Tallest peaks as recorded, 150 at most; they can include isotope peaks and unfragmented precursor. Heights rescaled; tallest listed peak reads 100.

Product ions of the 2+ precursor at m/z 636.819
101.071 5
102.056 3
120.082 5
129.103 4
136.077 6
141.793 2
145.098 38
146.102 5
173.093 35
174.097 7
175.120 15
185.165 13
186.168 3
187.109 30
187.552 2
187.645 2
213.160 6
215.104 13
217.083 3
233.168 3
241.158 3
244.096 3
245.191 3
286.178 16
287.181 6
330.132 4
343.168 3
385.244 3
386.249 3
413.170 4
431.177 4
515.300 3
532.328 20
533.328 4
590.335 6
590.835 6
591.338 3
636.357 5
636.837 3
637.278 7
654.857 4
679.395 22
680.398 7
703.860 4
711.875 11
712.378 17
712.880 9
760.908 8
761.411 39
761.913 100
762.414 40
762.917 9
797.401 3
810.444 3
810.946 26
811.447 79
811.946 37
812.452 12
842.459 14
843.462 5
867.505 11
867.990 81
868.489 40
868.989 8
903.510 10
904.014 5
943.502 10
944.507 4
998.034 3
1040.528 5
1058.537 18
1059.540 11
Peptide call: DVDTYFPLFR (99%)
Modifications: none
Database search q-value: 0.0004
Protein: DNA helicase/exodeoxyribonuclease V, subunit B (SAMN02745219_01957, A0A1M6HA41)
Measured neutral mass: 1271.623 Da
Ions assigned: 120.082 is imm F, 136.077 is imm Y, 175.120 is y1, 187.109 is a2, 215.104 is b2, 330.132 is b3, 413.170 is b4-H2O, 431.177 is b4, 515.300 is y4-NH3, 532.328 is y4, 533.328 is y4+i, 679.395 is y5, 680.398 is y5+i, 842.459 is y6, 843.462 is y6+i, 943.502 is y7, 944.507 is y7+i, 1040.528 is y8-H2O, 1058.537 is y8, 1059.540 is y8+i

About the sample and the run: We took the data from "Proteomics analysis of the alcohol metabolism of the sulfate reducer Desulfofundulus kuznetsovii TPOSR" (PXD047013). Biological source: Desulfofundulus sp. TPOSR. The digest was prepared with trypsin. The spectra come from Orbitrap Exploris 480, and fragmentation was by HCD.